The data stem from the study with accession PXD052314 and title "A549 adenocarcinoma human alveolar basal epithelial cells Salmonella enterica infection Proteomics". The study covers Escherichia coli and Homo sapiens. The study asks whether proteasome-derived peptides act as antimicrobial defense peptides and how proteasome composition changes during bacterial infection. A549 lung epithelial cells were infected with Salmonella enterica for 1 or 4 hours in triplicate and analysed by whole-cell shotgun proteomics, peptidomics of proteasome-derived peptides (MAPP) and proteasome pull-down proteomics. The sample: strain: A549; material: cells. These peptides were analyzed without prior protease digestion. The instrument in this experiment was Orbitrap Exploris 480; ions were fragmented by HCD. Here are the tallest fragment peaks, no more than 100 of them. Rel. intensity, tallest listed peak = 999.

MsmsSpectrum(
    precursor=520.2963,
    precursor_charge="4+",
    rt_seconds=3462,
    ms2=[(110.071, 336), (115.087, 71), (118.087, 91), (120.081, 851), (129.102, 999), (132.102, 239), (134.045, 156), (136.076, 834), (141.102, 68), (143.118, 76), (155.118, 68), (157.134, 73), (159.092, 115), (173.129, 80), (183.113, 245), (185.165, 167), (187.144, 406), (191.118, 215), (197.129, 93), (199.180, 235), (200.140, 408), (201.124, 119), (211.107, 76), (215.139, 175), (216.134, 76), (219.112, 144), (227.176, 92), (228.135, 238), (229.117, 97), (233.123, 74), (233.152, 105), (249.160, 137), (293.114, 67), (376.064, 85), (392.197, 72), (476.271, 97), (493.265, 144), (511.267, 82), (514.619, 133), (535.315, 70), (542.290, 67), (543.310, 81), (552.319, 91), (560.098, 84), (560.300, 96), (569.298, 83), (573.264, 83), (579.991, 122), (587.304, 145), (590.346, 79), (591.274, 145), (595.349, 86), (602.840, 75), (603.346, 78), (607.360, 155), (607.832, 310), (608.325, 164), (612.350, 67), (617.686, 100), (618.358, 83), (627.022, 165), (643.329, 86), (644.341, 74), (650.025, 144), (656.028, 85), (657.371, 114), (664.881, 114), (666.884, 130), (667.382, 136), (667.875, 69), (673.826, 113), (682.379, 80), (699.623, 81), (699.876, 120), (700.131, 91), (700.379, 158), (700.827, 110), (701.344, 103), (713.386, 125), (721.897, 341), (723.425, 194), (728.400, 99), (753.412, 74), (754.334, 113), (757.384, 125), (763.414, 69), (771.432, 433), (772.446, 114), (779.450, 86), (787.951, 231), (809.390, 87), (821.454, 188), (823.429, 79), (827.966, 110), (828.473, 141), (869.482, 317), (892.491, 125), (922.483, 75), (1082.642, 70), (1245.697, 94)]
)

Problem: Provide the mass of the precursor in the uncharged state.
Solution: Take the m/z, subtract 1.00728, multiply what remains by 4, and you get 2077.156 Da.

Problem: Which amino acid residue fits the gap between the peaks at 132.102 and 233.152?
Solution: The spacing comes out at 101.050. That corresponds to threonine (T), residue mass 101.048.

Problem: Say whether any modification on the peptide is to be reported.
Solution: No modification to report.

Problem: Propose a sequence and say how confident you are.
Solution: LNLYELKEGRQIKPYTL - 99%

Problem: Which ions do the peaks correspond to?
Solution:
ion	m/z
y1	132.102
Y immonium	136.076
a2	200.140
b2-NH3	211.107
y2-H2O	215.139
b2	228.135
y2	233.152
y4	493.265
y14^3+	579.991
y10^2+	602.840
y5-H2O	603.346
y15^3+	617.686
y11^2+	666.884
y11^2+ isotope	667.382
y12^2+	723.425
b6-H2O	728.400
y13^2+	787.951
y14^2+	869.482